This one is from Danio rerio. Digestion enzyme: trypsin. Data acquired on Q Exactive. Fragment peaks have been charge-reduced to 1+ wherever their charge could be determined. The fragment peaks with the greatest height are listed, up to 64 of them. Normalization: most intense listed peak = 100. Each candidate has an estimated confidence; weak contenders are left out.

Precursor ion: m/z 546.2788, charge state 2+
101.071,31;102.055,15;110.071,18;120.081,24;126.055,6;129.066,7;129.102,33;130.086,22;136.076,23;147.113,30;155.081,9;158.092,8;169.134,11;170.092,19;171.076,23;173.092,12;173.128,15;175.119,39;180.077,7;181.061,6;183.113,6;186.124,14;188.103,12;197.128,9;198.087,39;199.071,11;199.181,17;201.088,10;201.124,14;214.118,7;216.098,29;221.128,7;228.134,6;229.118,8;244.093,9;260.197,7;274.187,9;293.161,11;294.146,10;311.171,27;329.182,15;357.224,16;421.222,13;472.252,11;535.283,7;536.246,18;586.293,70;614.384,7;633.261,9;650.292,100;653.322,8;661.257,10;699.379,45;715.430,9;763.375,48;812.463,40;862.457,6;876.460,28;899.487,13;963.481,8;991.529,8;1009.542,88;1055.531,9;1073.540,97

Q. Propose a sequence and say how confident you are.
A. QSLINDM(+15.99)VR - very high

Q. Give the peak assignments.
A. a1 at 101.07 | y1-NH3 at 158.09 | y1 at 175.12 | a2 at 188.10 | b2-H2O at 198.09 | b2-NH3 at 199.07 | b2 at 216.10 | y2 at 274.19 | b3-H2O at 311.17 | b3 at 329.18 | y3-CH4SO at 357.22 | y3 at 421.22 | y4-CH4SO at 472.25 | y4 at 536.25 | y5-CH4SO at 586.29 | y5-NH3 at 633.26 | y5 at 650.29 | b6-H2O at 653.32 | y6-CH4SO at 699.38 | y6 at 763.38 | y7-CH4SO at 812.46 | y7 at 876.46 | y8-CH4SO at 899.49

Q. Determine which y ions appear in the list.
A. y1, y2, y3, y4, y5, y6 and y7.

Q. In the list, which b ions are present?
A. b2 and b3.